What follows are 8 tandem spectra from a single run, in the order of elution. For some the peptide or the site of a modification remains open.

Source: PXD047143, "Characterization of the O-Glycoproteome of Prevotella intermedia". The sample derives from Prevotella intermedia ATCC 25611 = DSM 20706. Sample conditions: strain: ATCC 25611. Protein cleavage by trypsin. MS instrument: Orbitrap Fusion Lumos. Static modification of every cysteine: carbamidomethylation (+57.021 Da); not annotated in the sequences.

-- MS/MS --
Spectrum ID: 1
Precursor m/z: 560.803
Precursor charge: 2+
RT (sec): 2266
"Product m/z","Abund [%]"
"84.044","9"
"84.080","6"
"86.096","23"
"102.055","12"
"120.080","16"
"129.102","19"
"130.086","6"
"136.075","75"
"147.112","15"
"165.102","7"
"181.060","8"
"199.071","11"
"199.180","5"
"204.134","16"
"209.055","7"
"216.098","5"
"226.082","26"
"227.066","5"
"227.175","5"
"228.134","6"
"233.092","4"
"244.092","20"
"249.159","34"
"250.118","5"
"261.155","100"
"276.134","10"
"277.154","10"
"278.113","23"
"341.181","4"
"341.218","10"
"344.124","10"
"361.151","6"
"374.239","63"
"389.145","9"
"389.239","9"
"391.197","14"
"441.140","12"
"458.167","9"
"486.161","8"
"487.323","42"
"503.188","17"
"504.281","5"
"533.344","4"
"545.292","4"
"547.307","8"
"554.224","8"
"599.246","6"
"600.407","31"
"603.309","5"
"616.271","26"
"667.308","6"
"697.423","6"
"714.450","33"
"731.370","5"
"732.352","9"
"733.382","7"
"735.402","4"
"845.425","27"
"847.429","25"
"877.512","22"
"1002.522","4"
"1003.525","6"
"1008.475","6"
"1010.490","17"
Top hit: ENYNILIGGK
Confidence in the match: 50%
Not ruled out: ENYNLLIGGK 50%
These differ only by I and L, which have the same mass.
Annotation under the best match:
  147.112 y1
  204.134 y2
  261.155 y3
  374.239 y4
  487.323 y5
  600.407 y6
  714.450 y7
  877.512 y8
  244.092 b2
  129.102 y1-18
  130.086 y1-17
  697.423 y7-17
  226.082 b2-18
  227.066 b2-17
  389.145 b3-18
  503.188 b4-18
  616.271 b5-18
  102.055 a1
  216.098 a2
  199.180 IL-28 internal
  227.175 IL internal
  228.134 NI internal
  250.118 NY-28 internal
  278.113 NY internal
  341.218 NIL internal
  391.197 YNI internal
  504.281 YNIL internal
  84.044 E-18 immonium
  84.080 K-17 immonium
  86.096 L/I immonium
  136.075 Y immonium

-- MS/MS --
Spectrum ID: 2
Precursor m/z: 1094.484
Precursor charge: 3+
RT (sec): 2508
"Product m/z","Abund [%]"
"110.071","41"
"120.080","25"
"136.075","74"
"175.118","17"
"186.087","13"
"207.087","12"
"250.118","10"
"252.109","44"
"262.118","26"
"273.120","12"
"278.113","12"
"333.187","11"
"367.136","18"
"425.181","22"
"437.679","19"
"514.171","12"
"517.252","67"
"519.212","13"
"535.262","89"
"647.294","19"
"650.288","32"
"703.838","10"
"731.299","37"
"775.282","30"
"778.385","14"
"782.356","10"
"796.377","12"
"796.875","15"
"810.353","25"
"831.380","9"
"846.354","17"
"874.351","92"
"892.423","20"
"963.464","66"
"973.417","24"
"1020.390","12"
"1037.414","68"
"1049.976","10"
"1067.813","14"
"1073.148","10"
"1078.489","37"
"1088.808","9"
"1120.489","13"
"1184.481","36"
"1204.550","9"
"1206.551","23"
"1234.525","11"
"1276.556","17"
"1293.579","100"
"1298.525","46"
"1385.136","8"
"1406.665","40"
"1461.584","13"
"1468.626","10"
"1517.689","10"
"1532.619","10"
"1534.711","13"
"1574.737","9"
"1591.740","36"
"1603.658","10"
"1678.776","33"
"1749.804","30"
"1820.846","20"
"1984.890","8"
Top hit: HNDM[Oxidation]FNVYFNYAASGQISQDANKDW[Oxidation]GTR
Confidence in the match: 90%
Molecular formula: C142H201N41O48S | Matched intensity: 96% | Residues whose order the peaks leave open: H1-N2, F5-N6, G26-T27
Annotation:
  175.118 y1
  333.187 y3
  535.262 y4
  650.288 y5
  778.385 y6
  892.423 y7
  963.464 y8
  1078.489 y9
  1206.551 y10
  1293.579 y11
  647.294 y11^2
  1406.665 y12
  703.838 y12^2
  1534.711 y13
  1591.740 y14
  796.377 y14^2
  1678.776 y15
  1749.804 y16
  1820.846 y17
  1204.550 y21^2
  252.109 b2
  367.136 b3
  514.171 b4
  775.282 b6
  874.351 b7
  437.679 b7^2
  1037.414 b8
  519.212 b8^2
  1184.481 b9
  1298.525 b10
  1461.584 b11
  731.299 b11^2
  1532.619 b12
  1603.658 b13
  517.252 y4-18
  1276.556 y11-17
  1517.689 y13-17
  831.380 y15-17^2
  810.353 b7-64
  973.417 b8-64
  1020.390 b8-17
  1120.489 b9-64
  1234.525 b10-64
  1468.626 b12-64
  846.354 a7
  1073.148 parent-64^3
  1088.808 parent-17^3
  186.087 GQ internal
  250.118 NY-28 internal
  262.118 FN internal
  273.120 SGQ internal
  278.113 NY internal
  425.181 YFN internal
  110.071 H immonium
  120.080 F immonium
  136.075 Y immonium
  796.875 y14^2 M+1

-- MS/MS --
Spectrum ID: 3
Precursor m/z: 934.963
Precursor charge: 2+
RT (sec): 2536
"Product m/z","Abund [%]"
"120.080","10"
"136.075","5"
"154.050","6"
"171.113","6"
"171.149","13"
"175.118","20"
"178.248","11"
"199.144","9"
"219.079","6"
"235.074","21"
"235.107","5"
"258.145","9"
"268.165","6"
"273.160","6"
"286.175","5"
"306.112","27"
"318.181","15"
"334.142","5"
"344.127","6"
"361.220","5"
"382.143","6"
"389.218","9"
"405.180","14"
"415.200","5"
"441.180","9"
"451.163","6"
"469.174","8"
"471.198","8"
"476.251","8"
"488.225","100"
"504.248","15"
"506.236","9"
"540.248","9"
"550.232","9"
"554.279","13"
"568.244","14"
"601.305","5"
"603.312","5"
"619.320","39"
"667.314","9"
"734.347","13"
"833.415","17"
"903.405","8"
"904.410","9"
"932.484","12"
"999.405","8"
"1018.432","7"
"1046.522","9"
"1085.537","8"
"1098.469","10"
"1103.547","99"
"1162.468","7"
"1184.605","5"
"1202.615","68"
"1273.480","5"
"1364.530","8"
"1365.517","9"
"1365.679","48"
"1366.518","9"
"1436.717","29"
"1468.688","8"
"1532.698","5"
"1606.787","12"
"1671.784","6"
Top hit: VVSM[Oxidation]AYVGNVVDLW[Oxidation]ER
Confidence in the match: 75%
Annotation:
  175.118 y1
  506.236 y3
  619.320 y4
  734.347 y5
  833.415 y6
  932.484 y7
  1046.522 y8
  1103.547 y9
  1202.615 y10
  1365.679 y11
  1436.717 y12
  199.144 b2
  286.175 b3
  504.248 b5
  667.314 b6
  488.225 y3-18
  601.305 y4-18
  1085.537 y9-18
  1184.605 y10-18
  1606.787 y14-64
  268.165 b3-18
  415.200 b4-18
  603.312 b6-64
  171.149 a2
  476.251 a5
  219.079 M[Oxidation]A internal
  235.074 SM[Oxidation] internal
  235.107 AY internal
  306.112 SM[Oxidation]A internal
  334.142 VSM[Oxidation] internal
  382.143 M[Oxidation]AY internal
  405.180 VSM[Oxidation]A internal
  469.174 SM[Oxidation]AY internal
  136.075 Y immonium

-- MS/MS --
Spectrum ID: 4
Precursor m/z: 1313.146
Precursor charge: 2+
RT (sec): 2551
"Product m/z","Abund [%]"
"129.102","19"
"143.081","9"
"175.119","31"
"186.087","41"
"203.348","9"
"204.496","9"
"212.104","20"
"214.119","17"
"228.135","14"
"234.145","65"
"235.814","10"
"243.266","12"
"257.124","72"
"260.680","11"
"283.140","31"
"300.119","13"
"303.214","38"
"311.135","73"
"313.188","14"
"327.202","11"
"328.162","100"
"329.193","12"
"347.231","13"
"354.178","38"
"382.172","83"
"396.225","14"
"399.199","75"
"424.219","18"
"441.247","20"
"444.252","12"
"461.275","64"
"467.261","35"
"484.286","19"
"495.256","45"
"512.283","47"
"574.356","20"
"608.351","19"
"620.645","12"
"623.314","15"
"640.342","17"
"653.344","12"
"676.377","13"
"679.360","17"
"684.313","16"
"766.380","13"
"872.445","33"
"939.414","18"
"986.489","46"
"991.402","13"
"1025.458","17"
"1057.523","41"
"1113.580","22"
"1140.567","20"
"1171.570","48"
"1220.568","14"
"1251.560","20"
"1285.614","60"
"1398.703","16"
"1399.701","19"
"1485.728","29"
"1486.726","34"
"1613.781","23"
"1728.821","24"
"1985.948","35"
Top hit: ANAAALQGSLDQSLNNANSN[Ammonia-loss]NINISK
Confidence in the match: 35%
Not ruled out: ANAAALQGSLDQSLNNANSNN[Ammonia-loss]INISK 35%
Positional isomers that this scan does not fully resolve.
Annotation under the best match:
  234.145 y2
  347.231 y3
  461.275 y4
  574.356 y5
  872.445 y8
  986.489 y9
  1057.523 y10
  1171.570 y11
  1285.614 y12
  1398.703 y13
  1485.728 y14
  1613.781 y15
  1728.821 y16
  1985.948 y19
  186.087 b2
  257.124 b3
  328.162 b4
  399.199 b5
  512.283 b6
  640.342 b7
  1140.567 b12
  129.102 y1-18
  311.135 b4-17
  382.172 b5-17
  495.256 b6-17
  623.314 b7-17
  766.380 b9-18
  484.286 a6
  143.081 AA internal
  214.119 AAA internal
  228.135 LN internal
  313.188 ALQ internal
  327.202 AAAL internal
  1399.701 y13 M+1
  1486.726 y14 M+1

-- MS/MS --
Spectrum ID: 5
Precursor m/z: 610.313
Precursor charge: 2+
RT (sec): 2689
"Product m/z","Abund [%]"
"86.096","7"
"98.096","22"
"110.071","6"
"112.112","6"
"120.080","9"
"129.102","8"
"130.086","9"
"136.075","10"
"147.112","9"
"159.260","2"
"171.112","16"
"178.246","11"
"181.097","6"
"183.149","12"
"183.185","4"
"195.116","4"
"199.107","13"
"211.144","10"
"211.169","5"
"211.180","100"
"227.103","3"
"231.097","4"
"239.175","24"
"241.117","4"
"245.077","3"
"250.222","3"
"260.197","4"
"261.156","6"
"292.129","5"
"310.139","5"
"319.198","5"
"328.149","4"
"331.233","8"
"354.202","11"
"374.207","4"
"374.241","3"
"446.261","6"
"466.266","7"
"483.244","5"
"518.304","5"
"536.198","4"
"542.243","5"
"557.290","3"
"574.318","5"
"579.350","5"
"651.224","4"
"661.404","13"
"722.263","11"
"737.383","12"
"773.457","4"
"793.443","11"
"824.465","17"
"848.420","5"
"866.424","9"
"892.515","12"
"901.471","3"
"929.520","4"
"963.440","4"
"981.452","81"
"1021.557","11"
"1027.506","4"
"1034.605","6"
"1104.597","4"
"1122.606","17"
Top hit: [Delta:H(2)C(2)]-LVDEYQDAIK
Confidence in the match: 75%
Annotation:
  147.112 y1
  260.197 y2
  331.233 y3
  446.261 y4
  574.318 y5
  737.383 y6
  866.424 y7
  981.452 y8
  239.175 b2
  354.202 b3
  483.244 b4
  129.102 y1-18
  130.086 y1-17
  557.290 y5-17
  848.420 y7-18
  963.440 y8-18
  112.112 a1
  211.180 a2
  245.077 DE internal
  292.129 YQ internal
  536.198 DEYQ internal
  86.096 L/I immonium
  136.075 Y immonium

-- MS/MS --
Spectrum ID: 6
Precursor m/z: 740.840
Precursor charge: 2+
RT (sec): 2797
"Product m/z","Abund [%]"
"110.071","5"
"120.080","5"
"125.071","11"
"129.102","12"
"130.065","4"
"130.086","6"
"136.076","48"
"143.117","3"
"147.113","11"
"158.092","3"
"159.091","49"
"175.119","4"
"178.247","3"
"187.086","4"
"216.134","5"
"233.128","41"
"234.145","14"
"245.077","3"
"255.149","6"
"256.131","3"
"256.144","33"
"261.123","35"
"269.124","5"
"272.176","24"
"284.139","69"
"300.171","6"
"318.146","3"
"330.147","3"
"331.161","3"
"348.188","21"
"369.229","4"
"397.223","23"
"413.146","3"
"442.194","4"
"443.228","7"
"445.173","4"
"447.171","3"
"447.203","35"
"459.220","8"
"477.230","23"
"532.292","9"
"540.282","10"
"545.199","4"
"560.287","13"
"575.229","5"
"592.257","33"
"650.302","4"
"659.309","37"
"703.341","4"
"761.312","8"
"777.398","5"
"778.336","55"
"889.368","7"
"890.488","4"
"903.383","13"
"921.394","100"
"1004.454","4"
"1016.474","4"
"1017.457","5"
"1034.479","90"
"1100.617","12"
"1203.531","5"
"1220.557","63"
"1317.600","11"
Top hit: YPWIE[Methyl]WDENSK
Confidence in the match: 90%
Molecular formula: C70H93N15O21 | Matched intensity: 90% | Residues whose order the peaks leave open: none
Annotation:
  147.113 y1
  234.145 y2
  348.188 y3
  477.230 y4
  592.257 y5
  778.336 y6
  921.394 y7
  1034.479 y8
  1220.557 y9
  1317.600 y10
  659.309 y10^2
  261.123 b2
  447.203 b3
  560.287 b4
  703.341 b5
  1004.454 b7
  129.102 y1-18
  130.086 y1-17
  216.134 y2-18
  331.161 y3-17
  459.220 y4-18
  575.229 y5-17
  761.312 y6-17
  903.383 y7-18
  1016.474 y8-18
  1017.457 y8-17
  1203.531 y9-17
  650.302 y10-18^2
  233.128 a2
  532.292 a4
  245.077 DE internal
  256.144 PW-28 internal
  272.176 WI-28 internal
  284.139 PW internal
  300.171 WI internal
  330.147 E[Methyl]W internal
  397.223 PWI internal
  443.228 WIE[Methyl] internal
  445.173 E[Methyl]WD internal
  540.282 PWIE[Methyl] internal
  545.199 WDEN internal
  136.076 Y immonium
  159.091 W immonium

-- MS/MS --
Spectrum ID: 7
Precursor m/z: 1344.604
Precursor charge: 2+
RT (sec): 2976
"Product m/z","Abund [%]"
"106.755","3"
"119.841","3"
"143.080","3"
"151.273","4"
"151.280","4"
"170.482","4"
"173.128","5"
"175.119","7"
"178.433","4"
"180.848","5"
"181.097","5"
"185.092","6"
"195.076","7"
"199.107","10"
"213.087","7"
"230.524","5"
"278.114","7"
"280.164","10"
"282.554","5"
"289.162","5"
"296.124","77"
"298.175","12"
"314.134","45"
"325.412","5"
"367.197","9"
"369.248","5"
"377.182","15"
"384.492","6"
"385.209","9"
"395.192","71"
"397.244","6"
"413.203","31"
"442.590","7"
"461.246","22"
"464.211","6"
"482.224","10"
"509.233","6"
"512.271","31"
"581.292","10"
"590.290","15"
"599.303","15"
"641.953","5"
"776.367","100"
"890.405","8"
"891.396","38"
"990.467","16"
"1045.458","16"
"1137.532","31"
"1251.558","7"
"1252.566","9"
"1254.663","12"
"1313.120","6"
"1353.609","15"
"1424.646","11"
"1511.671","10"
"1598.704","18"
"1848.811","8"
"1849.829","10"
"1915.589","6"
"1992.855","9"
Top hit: DPTVVSPGSSYSSATDFVN[Deamidated]WEATNR
Confidence in the match: 99%
Molecular formula: C116H170N30O44 | Matched intensity: 81% | Residues whose order the peaks leave open: D1-P2, G8-S9, S10-Y11, A22-T23
Annotation:
  175.119 y1
  289.162 y2
  461.246 y4
  590.290 y5
  776.367 y6
  891.396 y7
  990.467 y8
  1137.532 y9
  1252.566 y10
  1353.609 y11
  1424.646 y12
  1511.671 y13
  1598.704 y14
  1848.811 y16
  1992.855 y18
  1045.458 y19^2
  213.087 b2
  314.134 b3
  413.203 b4
  512.271 b5
  599.303 b6
  195.076 b2-18
  296.124 b3-18
  395.192 b4-18
  581.292 b6-18
  185.092 a2
  385.209 a4
  181.097 PT-18 internal
  199.107 PT internal
  280.164 PTV-18 internal
  298.175 PTV internal
  397.244 PTVV internal
  1849.829 y16 M+1

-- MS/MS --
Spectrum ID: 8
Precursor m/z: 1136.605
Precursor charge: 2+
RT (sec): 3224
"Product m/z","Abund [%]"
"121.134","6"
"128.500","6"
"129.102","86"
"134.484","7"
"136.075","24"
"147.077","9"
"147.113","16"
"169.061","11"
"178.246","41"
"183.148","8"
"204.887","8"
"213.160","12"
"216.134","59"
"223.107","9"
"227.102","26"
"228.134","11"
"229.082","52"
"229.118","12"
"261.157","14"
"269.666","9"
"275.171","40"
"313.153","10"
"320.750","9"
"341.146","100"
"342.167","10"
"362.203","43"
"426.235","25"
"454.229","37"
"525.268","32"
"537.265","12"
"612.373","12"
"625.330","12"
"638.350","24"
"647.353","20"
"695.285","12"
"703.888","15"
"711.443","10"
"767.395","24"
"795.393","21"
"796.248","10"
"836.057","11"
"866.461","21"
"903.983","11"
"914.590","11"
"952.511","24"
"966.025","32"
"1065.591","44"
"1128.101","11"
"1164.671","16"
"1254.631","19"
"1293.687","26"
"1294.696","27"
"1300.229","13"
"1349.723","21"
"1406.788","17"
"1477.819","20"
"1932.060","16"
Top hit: [Acetyl]-ADIPENIKEQLIVELYSKQ
Confidence in the match: 65%
Annotation:
  147.077 y1
  275.171 y2
  362.203 y3
  525.268 y4
  638.350 y5
  767.395 y6
  866.461 y7
  1349.723 y11
  1477.819 y12
  966.025 y16^2
  229.082 b2
  342.167 b3
  795.393 b7
  703.888 b12^2
  1128.101 parent-17^2
  341.146 PEN internal
  454.229 IPEN internal
  136.075 Y immonium